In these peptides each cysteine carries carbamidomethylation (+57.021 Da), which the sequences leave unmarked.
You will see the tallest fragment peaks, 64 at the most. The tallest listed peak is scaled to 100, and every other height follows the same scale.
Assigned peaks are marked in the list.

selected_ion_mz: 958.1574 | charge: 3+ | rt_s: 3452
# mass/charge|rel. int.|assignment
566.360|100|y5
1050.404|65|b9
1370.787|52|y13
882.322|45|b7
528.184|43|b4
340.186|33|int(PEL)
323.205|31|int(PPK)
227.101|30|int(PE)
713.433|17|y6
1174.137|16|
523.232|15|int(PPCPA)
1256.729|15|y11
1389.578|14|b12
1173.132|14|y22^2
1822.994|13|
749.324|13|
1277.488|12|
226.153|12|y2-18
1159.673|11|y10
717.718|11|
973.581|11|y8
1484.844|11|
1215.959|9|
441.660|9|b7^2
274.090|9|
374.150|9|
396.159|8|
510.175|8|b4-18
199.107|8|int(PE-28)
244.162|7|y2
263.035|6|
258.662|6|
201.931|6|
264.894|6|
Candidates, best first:
- [Formyl]-THTCPPCPAPELLGGPSVFLFPPKPK (35%)

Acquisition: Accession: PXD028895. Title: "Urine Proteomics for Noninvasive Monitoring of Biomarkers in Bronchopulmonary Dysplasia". Species sampled: Homo sapiens. Sample conditions: material: urine; time: within 72 hours of birth; extract: MStern Blotting tryptic digest. Digest: trypsin. Acquisition details: instrument Q Exactive, fragmentation HCD.